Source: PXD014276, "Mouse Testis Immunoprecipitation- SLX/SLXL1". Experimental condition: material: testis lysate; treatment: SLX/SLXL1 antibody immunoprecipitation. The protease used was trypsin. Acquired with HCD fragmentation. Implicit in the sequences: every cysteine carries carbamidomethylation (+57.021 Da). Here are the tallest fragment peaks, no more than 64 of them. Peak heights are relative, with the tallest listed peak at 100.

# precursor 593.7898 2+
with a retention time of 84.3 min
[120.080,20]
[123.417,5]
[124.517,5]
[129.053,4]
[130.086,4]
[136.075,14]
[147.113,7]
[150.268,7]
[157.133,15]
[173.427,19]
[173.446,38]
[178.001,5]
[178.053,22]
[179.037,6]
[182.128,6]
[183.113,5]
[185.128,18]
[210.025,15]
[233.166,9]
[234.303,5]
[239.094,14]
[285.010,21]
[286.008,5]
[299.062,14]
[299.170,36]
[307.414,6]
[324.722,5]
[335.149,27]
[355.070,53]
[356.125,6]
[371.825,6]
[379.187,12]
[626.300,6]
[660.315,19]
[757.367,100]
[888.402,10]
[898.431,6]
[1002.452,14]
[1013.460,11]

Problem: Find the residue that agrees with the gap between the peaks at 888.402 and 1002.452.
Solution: Subtraction gives 114.050, which matches the residue mass of asparagine (N) (114.043).

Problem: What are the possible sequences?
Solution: {"ALNMPPLDCR": "99%"}

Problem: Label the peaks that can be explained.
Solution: [(157.133, "a2"), (185.128, "b2"), (299.170, "b3"), (335.149, "y2"), (379.187, "y6++"), (660.315, "y5"), (757.367, "y6"), (888.402, "y7"), (1002.452, "y8")]

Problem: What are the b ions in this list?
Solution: b2 and b3.

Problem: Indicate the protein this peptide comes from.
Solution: Pericentriolar material 1 protein (Pcm1, Q9R0L6), residues 599 to 608.

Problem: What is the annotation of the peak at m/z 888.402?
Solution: m/z 888.402 corresponds to y7, i.e. the last 7 residues (MPPLDCR), charge 1+.